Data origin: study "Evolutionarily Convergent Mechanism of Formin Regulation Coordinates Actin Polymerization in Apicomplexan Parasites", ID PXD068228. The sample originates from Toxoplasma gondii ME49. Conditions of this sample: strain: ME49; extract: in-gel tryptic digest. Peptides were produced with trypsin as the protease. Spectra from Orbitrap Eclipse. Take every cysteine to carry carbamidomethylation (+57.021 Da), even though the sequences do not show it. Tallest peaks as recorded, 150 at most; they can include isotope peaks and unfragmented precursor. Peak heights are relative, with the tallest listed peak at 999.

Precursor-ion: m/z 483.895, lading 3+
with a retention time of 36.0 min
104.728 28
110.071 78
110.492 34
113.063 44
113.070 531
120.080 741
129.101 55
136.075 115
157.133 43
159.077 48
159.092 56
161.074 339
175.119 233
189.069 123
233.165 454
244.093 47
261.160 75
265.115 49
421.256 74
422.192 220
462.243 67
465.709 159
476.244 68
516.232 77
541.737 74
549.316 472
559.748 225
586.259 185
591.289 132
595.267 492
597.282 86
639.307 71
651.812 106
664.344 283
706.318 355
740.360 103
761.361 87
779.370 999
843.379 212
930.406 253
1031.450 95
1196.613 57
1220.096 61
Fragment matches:
175.119  y(1) +R
462.243  y(3) +TW
591.289  y(4) +E
706.318  y(5) +D
843.379  y(6) +H
422.192  y(6)^2
930.406  y(7) +S
465.709  y(7)^2
1031.450  y(8) +T
516.232  y(8)^2
559.748  y(9)^2 +S
595.267  y(10)^2 +A
651.812  y(11)^2 +L
261.160  b(2) +FL
586.259  y(10)-18^2
233.165  a(2)
159.077  internal AS
110.071  immonium H
120.080  immonium F
159.092  immonium W
Top hit: FLASTSHDETWR
Confidence: near certain
Alternatives: none found
Elemental formula: C64H92N18O21; Cleavages seen: 10 of 11; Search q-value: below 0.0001; Source protein: WD domain, G-beta repeat-containing protein (TGME49_243540, S8F6Y9); Organism: Toxoplasma gondii; Stretches of unproven order: T10-W11
Further peaks fit a co-eluting peptide: GMDDGAFVR [z=2] - b(2) 189.069, y(3) 421.256, y(5) 549.316, y(6) 664.344, y(7) 779.370